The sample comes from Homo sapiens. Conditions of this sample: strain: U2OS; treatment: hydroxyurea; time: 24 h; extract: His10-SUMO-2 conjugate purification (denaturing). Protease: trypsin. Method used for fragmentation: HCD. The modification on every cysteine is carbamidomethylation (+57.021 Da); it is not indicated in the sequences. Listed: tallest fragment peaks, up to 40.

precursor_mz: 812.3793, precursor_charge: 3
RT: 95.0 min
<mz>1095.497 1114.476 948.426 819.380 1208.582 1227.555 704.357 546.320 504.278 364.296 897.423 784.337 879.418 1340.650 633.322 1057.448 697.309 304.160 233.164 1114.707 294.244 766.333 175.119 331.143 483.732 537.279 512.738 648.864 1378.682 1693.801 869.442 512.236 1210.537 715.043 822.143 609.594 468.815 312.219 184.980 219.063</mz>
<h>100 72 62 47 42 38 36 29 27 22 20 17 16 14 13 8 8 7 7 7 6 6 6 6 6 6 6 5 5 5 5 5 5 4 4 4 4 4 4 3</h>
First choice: (carb)-TAAHICSICGLLFEDAESLER (confidence 99%)
Calculated mass: 2434.1257 Da; Protein match: Zinc finger protein 646 (ZNF646, O15015); Organism: Homo sapiens; Order not fixed by the main ion series: T1-I5, S18-L19
Fragment assignments:
- 175.119: y1
- 304.160: y2
- 331.143: ICG internal
- 504.278: y4
- 537.279: b5
- 633.322: y5
- 697.309: b6
- 704.357: y6
- 766.333: b7-H2O
- 784.337: b7
- 819.380: y7
- 879.418: b8-H2O
- 897.423: b8
- 948.426: y8
- 1057.448: b9
- 1095.497: y9
- 1114.476: b10
- 1208.582: y10
- 1227.555: b11
- 1340.650: b12
- 1378.682: y12